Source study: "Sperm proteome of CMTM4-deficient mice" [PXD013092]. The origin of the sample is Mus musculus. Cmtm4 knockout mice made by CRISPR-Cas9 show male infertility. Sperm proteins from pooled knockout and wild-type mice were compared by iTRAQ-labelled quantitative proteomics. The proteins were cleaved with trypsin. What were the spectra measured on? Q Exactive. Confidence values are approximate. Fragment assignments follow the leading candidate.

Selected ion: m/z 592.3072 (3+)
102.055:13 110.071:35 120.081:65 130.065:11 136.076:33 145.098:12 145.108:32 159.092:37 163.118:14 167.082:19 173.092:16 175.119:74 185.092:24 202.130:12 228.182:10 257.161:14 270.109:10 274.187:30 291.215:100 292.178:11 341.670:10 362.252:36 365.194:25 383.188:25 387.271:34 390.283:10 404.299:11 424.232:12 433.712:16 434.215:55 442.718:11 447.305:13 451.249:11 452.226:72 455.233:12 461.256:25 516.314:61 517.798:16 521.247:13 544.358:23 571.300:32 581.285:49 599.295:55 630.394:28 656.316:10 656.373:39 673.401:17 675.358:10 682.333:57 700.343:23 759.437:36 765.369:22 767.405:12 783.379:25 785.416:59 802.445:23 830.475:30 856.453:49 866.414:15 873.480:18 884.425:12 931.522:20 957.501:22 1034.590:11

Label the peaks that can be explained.
imm E at 102.055, imm F at 120.081, imm Y at 136.076, TA-CO internal at 145.098, tag ion at 145.108, TA internal at 173.092, y1 at 175.119, b1 at 202.130, y2-NH3 at 257.161, y2 at 274.187, b2 at 365.194, y3 at 387.271, a3 at 424.232, b3-H2O at 434.215, b3 at 452.226, y4 at 516.314, a4 at 571.300, b4-H2O at 581.285, b4 at 599.295, y5-NH3 at 656.373, y5 at 673.401, b5-H2O at 682.333, b5 at 700.343, b6-H2O at 783.379, y6-NH3 at 785.416, y6 at 802.445, y7-NH3 at 856.453, y7 at 873.480, b7-H2O at 884.425, y8-NH3 at 957.501

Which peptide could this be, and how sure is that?
[iTRAQ4plex]-GYSFTTTAER[Deamidated]EIVR (confidence 90%)

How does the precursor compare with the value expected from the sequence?
Theory gives m/z 592.3079; the error is then -1.2 ppm.